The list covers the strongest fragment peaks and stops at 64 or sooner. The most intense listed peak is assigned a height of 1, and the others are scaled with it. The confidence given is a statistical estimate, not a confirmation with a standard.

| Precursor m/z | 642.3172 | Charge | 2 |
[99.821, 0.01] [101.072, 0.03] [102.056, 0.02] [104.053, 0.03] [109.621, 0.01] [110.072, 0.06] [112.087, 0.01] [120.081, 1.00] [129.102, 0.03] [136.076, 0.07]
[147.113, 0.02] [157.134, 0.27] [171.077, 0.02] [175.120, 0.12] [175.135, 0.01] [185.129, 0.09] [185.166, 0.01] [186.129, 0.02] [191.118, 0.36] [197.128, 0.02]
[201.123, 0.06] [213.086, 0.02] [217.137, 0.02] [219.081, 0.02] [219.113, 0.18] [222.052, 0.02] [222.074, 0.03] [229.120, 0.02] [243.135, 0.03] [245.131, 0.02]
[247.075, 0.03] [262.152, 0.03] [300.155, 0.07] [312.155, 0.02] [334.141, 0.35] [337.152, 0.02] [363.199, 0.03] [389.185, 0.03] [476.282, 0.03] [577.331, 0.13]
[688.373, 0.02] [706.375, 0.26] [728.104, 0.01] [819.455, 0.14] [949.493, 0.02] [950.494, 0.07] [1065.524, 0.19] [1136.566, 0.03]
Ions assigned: 102.056 (Imm-E), 104.053 (Imm-M), 112.087 (Imm-R-NH3), 120.081 (Imm-F), 175.120 (y1+), 191.118 (a2+), 217.137 (internal ML-CO), 219.081 (internal DM-CO), 219.113 (b2+), 243.135 (internal LE), 245.131 (internal ML), 247.075 (internal DM), 262.152 (y2+), 334.141 (b3+), 363.199 (y3+), 476.282 (y4+), 577.331 (y5+), 688.373 (y6-H2O+), 706.375 (y6+), 819.455 (y7+), 950.494 (y8+), 1065.524 (y9+), 1136.566 (y10+)
Call: FADMLETLTSR
Certainty: 99%
Elemental formula: C55H90N14O19S
Bonds covered: 10 of 10
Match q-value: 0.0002
Organism: Sordaria macrospora
Neutral mass: 1282.620 Da
Order not shown by the fragments: none

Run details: Source species: Sordaria macrospora. Sample details: material: mycelium, biotin affinity-enriched proteins; medium: Biomalt maize medium. Peptides were produced with trypsin as the protease. Source instrument: Q Exactive HF. Fragment m/z values are singly charged equivalents where a charge could be assigned, and as recorded otherwise.